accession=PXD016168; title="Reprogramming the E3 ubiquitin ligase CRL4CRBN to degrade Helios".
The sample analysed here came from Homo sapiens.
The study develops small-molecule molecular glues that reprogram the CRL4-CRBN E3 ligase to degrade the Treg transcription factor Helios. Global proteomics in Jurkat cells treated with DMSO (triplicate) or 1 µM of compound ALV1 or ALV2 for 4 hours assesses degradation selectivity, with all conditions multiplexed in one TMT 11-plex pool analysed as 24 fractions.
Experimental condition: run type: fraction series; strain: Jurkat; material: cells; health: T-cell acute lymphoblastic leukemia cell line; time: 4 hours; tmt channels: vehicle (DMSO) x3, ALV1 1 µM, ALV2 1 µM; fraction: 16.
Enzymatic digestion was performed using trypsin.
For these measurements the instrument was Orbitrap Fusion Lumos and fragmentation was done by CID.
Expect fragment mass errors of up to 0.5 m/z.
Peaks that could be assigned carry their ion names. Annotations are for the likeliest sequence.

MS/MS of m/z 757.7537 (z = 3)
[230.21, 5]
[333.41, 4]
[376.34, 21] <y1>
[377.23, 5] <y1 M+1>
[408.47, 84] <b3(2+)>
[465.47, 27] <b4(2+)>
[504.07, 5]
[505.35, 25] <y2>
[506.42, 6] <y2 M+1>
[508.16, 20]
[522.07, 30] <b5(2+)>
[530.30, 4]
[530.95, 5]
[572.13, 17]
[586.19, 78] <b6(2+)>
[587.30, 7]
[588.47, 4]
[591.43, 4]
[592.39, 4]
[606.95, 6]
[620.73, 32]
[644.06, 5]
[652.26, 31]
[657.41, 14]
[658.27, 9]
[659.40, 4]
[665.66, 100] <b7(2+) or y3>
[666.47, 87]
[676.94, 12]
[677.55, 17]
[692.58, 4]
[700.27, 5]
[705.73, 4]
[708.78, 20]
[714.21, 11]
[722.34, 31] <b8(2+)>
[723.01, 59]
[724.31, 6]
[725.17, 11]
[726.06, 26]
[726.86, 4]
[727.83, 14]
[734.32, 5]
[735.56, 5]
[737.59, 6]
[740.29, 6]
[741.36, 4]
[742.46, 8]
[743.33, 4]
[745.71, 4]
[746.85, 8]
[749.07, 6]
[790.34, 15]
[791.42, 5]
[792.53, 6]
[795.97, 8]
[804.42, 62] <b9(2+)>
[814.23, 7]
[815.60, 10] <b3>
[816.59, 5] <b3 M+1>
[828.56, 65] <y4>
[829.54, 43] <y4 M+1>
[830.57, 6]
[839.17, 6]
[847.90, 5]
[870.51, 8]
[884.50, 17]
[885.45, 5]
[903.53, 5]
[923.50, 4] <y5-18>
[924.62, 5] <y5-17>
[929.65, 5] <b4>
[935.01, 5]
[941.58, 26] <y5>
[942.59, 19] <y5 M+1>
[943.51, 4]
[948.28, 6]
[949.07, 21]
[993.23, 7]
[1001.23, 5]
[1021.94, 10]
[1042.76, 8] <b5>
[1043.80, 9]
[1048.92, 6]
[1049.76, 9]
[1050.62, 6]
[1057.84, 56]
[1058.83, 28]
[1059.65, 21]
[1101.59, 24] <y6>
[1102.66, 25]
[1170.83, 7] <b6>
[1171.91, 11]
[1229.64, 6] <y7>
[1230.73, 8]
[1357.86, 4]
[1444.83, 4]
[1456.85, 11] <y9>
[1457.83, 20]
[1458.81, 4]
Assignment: (+229.16)-K(+229.16)LDNLQC(+57.02)LYC(+57.02)EK(+229.16) (high)
Formula: C91[13C]12H170N21[15N]3O28S2
Monoisotopic mass: 2270.2371 Da
Matched intensity: 45%
Backbone bonds with an ion: 9 of 11
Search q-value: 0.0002
Taxon: Homo sapiens
Stretches of unproven order: K1-D3